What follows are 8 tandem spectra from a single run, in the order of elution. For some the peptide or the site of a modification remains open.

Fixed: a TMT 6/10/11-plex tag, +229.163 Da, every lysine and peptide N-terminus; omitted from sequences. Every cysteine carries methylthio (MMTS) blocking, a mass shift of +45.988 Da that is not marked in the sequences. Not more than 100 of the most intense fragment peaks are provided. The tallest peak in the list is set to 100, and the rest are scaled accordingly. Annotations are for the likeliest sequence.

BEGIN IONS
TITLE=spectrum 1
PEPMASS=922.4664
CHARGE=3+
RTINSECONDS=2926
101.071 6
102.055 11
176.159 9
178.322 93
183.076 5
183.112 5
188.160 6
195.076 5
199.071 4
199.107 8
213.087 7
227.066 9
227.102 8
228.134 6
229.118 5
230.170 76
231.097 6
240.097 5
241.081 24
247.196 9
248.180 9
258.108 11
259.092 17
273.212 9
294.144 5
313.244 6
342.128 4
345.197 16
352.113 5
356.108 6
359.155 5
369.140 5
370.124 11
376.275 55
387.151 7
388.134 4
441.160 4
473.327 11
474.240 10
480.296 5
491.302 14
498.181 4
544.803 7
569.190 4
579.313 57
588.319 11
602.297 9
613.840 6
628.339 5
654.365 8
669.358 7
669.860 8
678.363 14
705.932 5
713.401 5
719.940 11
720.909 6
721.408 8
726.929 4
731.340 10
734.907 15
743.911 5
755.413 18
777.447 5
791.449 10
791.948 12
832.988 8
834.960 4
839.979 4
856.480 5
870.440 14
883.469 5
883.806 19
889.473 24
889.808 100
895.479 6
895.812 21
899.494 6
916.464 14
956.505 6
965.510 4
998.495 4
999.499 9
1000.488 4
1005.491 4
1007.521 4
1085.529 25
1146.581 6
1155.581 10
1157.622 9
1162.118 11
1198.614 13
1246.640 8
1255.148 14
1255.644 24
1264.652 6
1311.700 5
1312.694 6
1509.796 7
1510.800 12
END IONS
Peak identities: 230.170 whole tag | 579.313 b6-H3PO4++ | 376.275 y1 | 345.197 b1 | 734.907 b9-H3PO4++ | 678.363 b8-H3PO4++ | 791.948 b10-H3PO4++ isotope | 102.055 imm. E | 731.340 b4 | 474.240 b2 | 791.449 b10-H3PO4++ | 602.297 b3 | 1157.622 b6-H3PO4 | 544.803 b5++ | 101.071 imm. Q | 956.505 b13-H3PO4++ | 1005.491 b13++ | 834.960 b11-H3PO4++
Plausible peptides: {"DEQEKS(+79.97)PTLLSQDTYNK isolated at M+2": "low, 40%", "DEQEKSPTLLSQDT(+79.97)YN(+0.98)K isolated at M+1": "very low, 30%", "something unlisted": "very low, 30%"}

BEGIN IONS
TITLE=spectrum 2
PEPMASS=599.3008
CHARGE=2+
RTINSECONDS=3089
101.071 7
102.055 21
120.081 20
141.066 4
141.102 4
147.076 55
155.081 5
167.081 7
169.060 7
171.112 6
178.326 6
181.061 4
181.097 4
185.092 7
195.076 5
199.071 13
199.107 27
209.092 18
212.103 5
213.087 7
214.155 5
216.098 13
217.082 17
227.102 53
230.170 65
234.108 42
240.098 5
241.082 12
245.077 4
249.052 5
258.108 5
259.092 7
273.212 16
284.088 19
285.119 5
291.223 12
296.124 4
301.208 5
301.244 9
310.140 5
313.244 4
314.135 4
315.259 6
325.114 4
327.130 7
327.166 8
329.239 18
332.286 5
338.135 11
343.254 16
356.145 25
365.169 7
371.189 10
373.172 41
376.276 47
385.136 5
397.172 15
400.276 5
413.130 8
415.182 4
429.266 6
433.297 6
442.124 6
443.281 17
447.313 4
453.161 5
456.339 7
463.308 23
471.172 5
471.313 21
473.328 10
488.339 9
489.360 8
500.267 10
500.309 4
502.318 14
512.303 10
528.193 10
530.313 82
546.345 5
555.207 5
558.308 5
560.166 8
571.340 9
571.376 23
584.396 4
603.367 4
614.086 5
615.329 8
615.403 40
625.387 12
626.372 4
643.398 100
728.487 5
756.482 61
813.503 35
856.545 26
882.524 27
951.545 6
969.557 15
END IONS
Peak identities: 643.398 b4 | 530.313 b3 | 230.170 whole tag | 756.482 b5 | 147.076 y1 | 234.108 y2 | 615.403 a4 | 813.503 b6 | 329.239 b1 | 443.281 b2 | 217.082 y2-NH3 | 502.318 a3 | 216.098 y2-H2O | 625.387 b4-H2O | 512.303 b3-H2O | 301.244 a1 | 101.071 imm. Q | 728.487 a5 | 626.372 b4-NH3
Plausible peptides: {"VNSILGCSQ isolated at M+2": "high, 99%"}
Molecular formula: C46[13C]4H87N12[15N]O16S2
Theoretical neutral mass: 1194.5940 Da
Share of listed intensity explained: 42%

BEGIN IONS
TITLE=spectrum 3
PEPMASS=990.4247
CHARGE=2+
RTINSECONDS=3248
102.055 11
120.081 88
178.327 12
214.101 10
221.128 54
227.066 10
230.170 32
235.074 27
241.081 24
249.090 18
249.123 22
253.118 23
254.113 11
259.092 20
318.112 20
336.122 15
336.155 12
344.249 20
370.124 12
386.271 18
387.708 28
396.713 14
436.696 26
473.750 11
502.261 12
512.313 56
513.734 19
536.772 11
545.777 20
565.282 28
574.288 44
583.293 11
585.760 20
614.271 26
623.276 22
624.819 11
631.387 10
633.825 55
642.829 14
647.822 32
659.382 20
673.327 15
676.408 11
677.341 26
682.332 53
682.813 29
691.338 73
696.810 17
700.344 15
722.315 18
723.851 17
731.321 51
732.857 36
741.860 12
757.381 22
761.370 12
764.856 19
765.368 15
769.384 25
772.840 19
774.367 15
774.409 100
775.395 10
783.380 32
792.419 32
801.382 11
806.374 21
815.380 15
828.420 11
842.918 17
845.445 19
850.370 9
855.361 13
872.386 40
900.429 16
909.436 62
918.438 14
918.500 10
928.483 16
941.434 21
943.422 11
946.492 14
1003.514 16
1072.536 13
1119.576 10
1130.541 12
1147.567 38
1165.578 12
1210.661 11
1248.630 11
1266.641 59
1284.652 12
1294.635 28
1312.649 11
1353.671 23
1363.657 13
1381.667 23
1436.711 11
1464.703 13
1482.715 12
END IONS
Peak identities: 774.409 b5-H3PO4 | 120.081 imm. F | 691.338 b12-H3PO4++ | 512.313 b3-H3PO4 | 731.321 b12-H2O++ | 574.288 b10-H3PO4++ | 872.386 b5 | 1147.567 b10-H3PO4 | 230.170 whole tag | 647.822 b11-H3PO4++ | 1294.635 b11-H3PO4 | 614.271 b10-H2O++ | 253.118 y2 | 1381.667 b12-H3PO4 | 623.276 b10++ | 941.434 p-H3PO4++ | 659.382 b4-H3PO4 | 318.112 SM(+15.99)T-H2O internal | 545.777 b9-H3PO4++ | 585.760 b9-H2O++ | 764.856 b13-H3PO4++ | 845.445 b6-H3PO4 | 386.271 b1 | 696.810 b11++ | 1003.514 b8-H3PO4 | 336.122 SM(+15.99)T internal | 815.380 b14-H3PO4++ | 946.492 b7-H3PO4 | 855.361 b5-NH3 | 502.261 b8-H3PO4++ | 336.155 y3-H2O | 943.422 b6
Plausible peptides: {"RGS(+79.97)FDATGSGFSM(+15.99)TFS": "fairly high, 90%"}
Molecular formula: C79[13C]4H124N20[15N]O31PS
Theoretical neutral mass: 1978.8335 Da
Share of listed intensity explained: 42%

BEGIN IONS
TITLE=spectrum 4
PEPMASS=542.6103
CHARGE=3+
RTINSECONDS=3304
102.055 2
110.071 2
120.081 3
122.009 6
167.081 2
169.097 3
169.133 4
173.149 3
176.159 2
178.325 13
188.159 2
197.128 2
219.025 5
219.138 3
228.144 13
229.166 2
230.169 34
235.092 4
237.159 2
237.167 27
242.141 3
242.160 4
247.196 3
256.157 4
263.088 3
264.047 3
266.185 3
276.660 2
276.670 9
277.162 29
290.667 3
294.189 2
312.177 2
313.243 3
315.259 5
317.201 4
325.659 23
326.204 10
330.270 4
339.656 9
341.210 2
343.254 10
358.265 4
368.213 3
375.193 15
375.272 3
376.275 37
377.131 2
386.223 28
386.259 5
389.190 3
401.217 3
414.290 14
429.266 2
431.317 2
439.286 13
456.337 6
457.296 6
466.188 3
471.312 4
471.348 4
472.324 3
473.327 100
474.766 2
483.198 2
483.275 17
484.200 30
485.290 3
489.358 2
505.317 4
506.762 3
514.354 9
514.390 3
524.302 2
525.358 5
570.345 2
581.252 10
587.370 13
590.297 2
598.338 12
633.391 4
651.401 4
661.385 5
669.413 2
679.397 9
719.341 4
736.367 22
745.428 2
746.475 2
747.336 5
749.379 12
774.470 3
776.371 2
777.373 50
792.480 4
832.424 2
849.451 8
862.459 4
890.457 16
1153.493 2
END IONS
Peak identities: 473.327 y2 | 777.373 b5 | 376.275 y1 | 230.169 whole tag | 484.200 b2 | 386.223 b2-H3PO4 | 237.167 y2++ | 736.367 y4 | 483.275 b3-H3PO4 | 890.457 b6 | 587.370 y3 | 749.379 a5 | 581.252 b3 | 679.397 b5-H3PO4 | 849.451 y5 | 358.265 y1-H2O | 317.201 b1 | 235.092 LC-CO internal | 169.133 PV-CO internal | 862.459 a6 | 792.480 b6-H3PO4 | 719.341 y4-NH3 | 466.188 b2-H2O | 263.088 LC internal | 264.047 CN internal | 832.424 y5-NH3 | 294.189 y3++ | 570.345 y3-NH3 | 1153.493 b8 | 474.766 y6++ | 197.128 PV internal | 377.131 LCN internal
Plausible peptides: {"SS(+79.97)PPVLCNPK": "high, 99%"}
Molecular formula: C62[13C]8H119N14[15N]2O21PS2
Theoretical neutral mass: 1624.8124 Da
Share of listed intensity explained: 57%

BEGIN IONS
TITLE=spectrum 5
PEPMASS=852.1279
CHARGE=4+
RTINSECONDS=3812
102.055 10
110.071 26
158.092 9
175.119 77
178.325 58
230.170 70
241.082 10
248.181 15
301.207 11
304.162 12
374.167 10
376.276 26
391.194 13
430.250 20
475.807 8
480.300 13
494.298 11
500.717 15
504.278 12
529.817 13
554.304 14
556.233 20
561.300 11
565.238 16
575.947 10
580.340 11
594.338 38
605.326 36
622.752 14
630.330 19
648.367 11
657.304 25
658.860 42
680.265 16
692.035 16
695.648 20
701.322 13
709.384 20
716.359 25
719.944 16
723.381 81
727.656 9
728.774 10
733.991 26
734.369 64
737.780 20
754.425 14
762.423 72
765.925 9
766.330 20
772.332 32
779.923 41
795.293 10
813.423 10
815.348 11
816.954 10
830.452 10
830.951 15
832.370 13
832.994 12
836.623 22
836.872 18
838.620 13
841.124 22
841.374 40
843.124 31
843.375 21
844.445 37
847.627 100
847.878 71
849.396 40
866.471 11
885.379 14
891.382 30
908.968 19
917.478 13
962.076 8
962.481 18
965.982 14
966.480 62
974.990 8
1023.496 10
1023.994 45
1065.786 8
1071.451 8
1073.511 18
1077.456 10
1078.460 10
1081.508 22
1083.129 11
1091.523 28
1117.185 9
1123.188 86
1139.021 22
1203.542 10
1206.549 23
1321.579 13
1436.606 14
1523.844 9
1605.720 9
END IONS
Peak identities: 847.627 p-H2O++++ | 723.381 b9++ | 175.119 y1 | 847.878 p-NH3++++ | 230.170 whole tag | 966.480 b13++ | 1023.994 b14++ | 658.860 b8++ | 779.923 b10++ | 594.338 b7++ | 844.445 b11++ | 605.326 y5 | 772.332 y6 | 1139.021 b16++ | 1081.508 b15++ | 430.250 b2 | 556.233 y9-H2O++ | 737.780 y12++ | 630.330 b4 | 908.968 b12++ | 565.238 y9++ | 680.265 y11++ | 500.717 y8++ | 622.752 y10++ | 391.194 y3 | 529.817 b6++ | 304.162 y2 | 504.278 y4 | 494.298 b5++ | 301.207 b1 | 1203.542 b17++ | 374.167 y3-NH3 | 795.293 y13++ | 102.055 imm. E | 728.774 y12-H2O++ | 158.092 y1-NH3
Plausible peptides: {"AEAEKAEEELEEDDDDELDETLSER and a potassium ion in place of a proton (+37.956 Da), position not fixed by the fragments": "fairly high, 90%"}

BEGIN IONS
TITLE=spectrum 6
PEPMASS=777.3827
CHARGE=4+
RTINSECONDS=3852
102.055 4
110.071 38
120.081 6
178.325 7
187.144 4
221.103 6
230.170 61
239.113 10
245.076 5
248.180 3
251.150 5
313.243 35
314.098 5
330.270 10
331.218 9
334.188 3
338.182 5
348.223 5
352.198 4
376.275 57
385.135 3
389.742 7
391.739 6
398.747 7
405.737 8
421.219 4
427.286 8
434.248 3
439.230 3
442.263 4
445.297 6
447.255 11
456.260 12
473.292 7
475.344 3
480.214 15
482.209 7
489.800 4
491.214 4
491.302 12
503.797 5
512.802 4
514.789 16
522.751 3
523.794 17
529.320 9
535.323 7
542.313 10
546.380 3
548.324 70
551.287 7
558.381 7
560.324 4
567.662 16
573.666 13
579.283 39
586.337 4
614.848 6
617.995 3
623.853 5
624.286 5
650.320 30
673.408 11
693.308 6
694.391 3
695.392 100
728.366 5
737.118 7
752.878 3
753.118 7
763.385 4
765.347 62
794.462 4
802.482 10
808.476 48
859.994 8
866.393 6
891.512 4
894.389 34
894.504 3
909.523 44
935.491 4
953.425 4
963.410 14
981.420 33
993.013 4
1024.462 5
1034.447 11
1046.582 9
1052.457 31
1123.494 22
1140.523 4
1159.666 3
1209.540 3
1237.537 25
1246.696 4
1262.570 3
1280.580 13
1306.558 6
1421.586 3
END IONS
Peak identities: 695.392 y4 | 548.324 y3 | 765.347 b5 | 230.170 whole tag | 376.275 y1 | 808.476 y5 | 909.523 y6 | 579.283 b3 | 110.071 imm. H | 894.389 b6 | 981.420 b7 | 1052.457 b8 | 650.320 b4 | 1237.537 b10 | 1123.494 b9 | 523.794 y7++ | 514.789 y7-H2O++ | 480.214 b2 | 963.410 b7-H2O | 573.666 y11+++ | 491.302 y2 | 1034.447 b8-H2O | 673.408 DKSL internal | 802.482 y10++ | 542.313 DKS-H2O internal | 239.113 HT internal | 331.218 b1 | 1046.582 y7 | 427.286 KS-H2O internal | 859.994 y11++ | 558.381 KSL internal | 535.323 y10+++ | 473.292 y2-H2O | 551.287 a3 | 866.393 a6 | 614.848 y9-H2O++ | 120.081 imm. F | 445.297 KS internal | 221.103 HT-H2O internal | 1024.462 a8 | 623.853 y9++ | 251.150 LH internal | 338.182 SLH internal | 245.076 DE internal | 560.324 DKS internal | 1246.696 y9 | 352.198 LHT internal | 102.055 imm. E | 891.512 y6-H2O | 953.425 a7 | 439.230 SLHT internal | 334.188 LHT-H2O internal | 1209.540 a10 | 1159.666 y8
Plausible peptides: {"TCVADESAANCDKSLHTLFGDK isolated at M+2": "high, 98%"}
Molecular formula: C122[13C]12H217N30[15N]3O42S4
Theoretical neutral mass: 3103.5055 Da
Share of listed intensity explained: 78%

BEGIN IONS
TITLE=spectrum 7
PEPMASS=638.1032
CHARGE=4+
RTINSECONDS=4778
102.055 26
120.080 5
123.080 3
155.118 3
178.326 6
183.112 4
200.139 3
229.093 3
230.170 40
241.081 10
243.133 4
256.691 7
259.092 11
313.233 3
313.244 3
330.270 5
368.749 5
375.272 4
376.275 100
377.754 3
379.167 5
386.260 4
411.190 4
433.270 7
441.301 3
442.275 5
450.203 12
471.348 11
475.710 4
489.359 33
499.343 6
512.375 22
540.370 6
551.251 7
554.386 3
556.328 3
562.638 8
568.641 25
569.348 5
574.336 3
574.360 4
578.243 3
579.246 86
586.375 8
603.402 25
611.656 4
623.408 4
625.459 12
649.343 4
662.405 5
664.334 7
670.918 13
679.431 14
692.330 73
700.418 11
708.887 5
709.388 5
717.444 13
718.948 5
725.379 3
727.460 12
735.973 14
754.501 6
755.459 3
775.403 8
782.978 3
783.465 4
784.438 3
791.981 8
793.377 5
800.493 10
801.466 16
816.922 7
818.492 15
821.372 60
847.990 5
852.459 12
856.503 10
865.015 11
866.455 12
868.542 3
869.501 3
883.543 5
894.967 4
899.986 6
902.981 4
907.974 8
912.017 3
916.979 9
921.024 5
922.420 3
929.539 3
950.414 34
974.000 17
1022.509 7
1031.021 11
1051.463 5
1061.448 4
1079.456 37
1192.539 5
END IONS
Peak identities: 376.275 y1 | 579.246 b3 | 692.330 b4 | 821.372 b5 | 230.170 whole tag | 1079.456 b7 | 950.414 b6 | 489.359 y2 | 102.055 imm. E | 603.402 y3 | 974.000 b13++ | 801.466 y5-NH3 | 818.492 y5 | 735.973 y9++ | 679.431 y8++ | 670.918 y8-NH3++ | 717.444 y4 | 727.460 y9-NH3++ | 450.203 b2 | 866.455 b11++ | 471.348 y2-H2O | 700.418 y4-NH3 | 1031.021 b14++ | 259.092 EE internal | 865.015 y11++ | 856.503 y11-NH3++ | 800.493 y10++ | 241.081 EE-H2O internal | 916.979 b12++ | 907.974 b12-H2O++ | 791.981 y10-NH3++ | 775.403 b9++ | 586.375 y3-NH3 | 1022.509 b14-NH3++ | 664.334 a4 | 816.922 b10++ | 551.251 a3 | 540.370 KT(-18.01)V internal | 1192.539 b8 | 921.024 y12-NH3++ | 379.167 b1 | 1051.463 a7 | 793.377 a5 | 183.112 T(-18.01)V internal | 243.133 EL internal | 1061.448 b7-H2O | 155.118 T(-18.01)V-CO internal | 441.301 KT(-18.01) internal | 229.093 NN internal | 929.539 y12++ | 922.420 a6 | 554.386 LKT(-18.01) internal
Plausible peptides: {"CAELEEELKT(-18.01)VTNNLK": "fairly high, 90%"}
Molecular formula: C102[13C]12H192N23[15N]3O34S2
Theoretical neutral mass: 2548.3849 Da
Share of listed intensity explained: 77%

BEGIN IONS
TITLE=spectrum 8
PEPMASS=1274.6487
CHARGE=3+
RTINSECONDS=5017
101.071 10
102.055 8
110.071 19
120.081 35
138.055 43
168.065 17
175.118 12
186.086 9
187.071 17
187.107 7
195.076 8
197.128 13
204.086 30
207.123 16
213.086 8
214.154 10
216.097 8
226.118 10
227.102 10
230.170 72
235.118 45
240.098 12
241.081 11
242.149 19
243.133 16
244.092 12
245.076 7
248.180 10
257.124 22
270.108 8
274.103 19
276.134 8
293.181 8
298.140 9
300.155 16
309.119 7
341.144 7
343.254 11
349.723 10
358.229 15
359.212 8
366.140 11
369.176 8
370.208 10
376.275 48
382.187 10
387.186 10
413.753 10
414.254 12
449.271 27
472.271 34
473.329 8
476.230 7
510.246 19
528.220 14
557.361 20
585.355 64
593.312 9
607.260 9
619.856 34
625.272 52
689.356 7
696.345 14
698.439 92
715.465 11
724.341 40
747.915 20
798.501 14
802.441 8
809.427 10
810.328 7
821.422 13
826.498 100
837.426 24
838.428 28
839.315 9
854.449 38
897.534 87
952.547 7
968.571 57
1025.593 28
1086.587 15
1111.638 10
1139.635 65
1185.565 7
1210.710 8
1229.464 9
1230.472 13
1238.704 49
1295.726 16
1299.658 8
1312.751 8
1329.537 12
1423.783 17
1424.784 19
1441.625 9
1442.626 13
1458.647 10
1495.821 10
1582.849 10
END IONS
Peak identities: 826.498 b5 | 698.439 b4 | 897.534 b6 | 230.170 whole tag | 1139.635 b9 | 585.355 b3 | 968.571 b7 | 625.272 PHFQD internal | 1238.704 b10 | 724.341 PHFQDV internal | 120.081 imm. F | 472.271 b2 | 1025.593 b8 | 837.426 y7-H2O | 257.124 GQA internal | 557.361 a3 | 510.246 PHFQ internal | 110.071 imm. H | 1424.784 b12 isotope | 274.103 SGE internal | 1423.783 b12 | 1295.726 b11 | 300.155 GEL internal | 358.229 b1 | 798.501 a5 | 528.220 HFQD internal | 1442.626 y13-H2O isotope | 101.071 imm. Q | 387.186 SGEL internal | 382.187 PHF internal | 1111.638 a9 | 370.208 LQQ internal | 1441.625 y13-H2O | 216.097 ASG internal | 1210.710 a10 | 102.055 imm. E
Plausible peptides: {"QNLLQAAGNVGQASGELLQQIGESDTDPHFQDVL": "fairly high, 90%"}
Molecular formula: C161[13C]4H262N45[15N]O58
Theoretical neutral mass: 3820.9071 Da
Share of listed intensity explained: 56%

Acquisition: The sample derives from Mus musculus. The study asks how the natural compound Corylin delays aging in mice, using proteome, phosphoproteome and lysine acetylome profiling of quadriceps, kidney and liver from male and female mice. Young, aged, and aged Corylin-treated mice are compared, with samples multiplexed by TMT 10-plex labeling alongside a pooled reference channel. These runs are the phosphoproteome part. Proteins were digested with trypsin. The instrument was Orbitrap Fusion Lumos.